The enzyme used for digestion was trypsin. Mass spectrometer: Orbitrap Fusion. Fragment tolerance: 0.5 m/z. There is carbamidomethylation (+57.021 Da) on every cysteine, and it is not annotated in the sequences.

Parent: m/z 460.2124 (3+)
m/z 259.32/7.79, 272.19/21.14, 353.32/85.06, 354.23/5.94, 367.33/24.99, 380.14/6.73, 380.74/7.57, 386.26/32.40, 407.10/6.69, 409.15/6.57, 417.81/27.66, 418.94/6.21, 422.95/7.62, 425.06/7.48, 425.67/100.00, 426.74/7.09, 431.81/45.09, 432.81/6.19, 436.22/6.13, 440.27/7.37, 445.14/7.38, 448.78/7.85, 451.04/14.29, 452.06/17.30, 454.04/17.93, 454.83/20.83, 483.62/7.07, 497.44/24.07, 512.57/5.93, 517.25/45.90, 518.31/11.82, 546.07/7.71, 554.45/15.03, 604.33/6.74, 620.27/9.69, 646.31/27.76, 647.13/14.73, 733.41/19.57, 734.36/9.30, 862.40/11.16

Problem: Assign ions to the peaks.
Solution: y2 +PR 272.19; y3 +N 386.26; y4 +M 517.25; y4^2+ 259.32; y5 +E 646.31; y6^2+ +I 380.14; y7^2+ +F 454.04; b5 620.27; b6 +I 733.41; b6^2+ 367.33; b7 +E 862.40; b7^2+ 431.81; b8^2+ +M 497.44; b9^2+ +N 554.45; y4 13C 518.31; y5 13C 647.13; b6 13C 734.36

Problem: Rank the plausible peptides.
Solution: GDHYFIEMNPR
Assignment confidence: almost certain

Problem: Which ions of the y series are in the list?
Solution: y2, y3, y4, y5, y6 and y7.

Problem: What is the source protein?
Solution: Pyruvate carboxylase (PTZ04_14255, A0ABT5UR63), residues 285 to 295 (not unique: other genes encoding it, 2).

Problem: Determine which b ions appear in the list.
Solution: b5, b6, b7, b8 and b9.